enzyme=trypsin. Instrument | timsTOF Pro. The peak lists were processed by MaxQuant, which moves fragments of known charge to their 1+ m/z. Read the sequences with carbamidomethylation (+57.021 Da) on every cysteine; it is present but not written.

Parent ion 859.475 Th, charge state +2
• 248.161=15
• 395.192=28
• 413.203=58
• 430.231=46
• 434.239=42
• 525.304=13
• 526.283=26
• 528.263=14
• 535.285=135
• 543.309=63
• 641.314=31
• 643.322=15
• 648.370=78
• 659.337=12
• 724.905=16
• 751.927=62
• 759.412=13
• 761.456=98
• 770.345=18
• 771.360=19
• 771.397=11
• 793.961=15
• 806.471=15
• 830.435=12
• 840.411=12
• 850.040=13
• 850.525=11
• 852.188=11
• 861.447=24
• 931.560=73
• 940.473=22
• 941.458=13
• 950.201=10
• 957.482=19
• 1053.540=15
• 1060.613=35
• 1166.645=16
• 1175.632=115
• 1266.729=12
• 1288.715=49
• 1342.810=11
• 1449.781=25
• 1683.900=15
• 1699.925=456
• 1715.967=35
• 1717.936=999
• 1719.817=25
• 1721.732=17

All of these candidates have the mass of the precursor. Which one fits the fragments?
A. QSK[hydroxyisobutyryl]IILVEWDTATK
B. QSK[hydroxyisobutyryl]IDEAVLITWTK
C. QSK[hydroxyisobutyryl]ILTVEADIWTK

B
b and y ion matches: 6 for A, 13 for B and 7 for C.

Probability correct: 90%
Fragment matches: {"248.161": "y2+", "413.203": "b3-NH3+", "430.231": "b3+", "434.239": "y3+", "525.304": "b4-H2O+", "526.283": "b4-NH3+", "535.285": "y4+", "543.309": "b4+", "641.314": "b5-NH3+", "648.370": "y5+", "751.927": "y12++", "761.456": "y6+", "770.345": "b6-NH3+", "840.411": "b7-H2O+", "931.560": "y8+", "940.473": "b8-NH3+", "957.482": "b8+", "1053.540": "b9-NH3+", "1060.613": "y9+", "1166.645": "b10-NH3+", "1175.632": "y10+", "1288.715": "y11+", "1717.936": "precursor+"}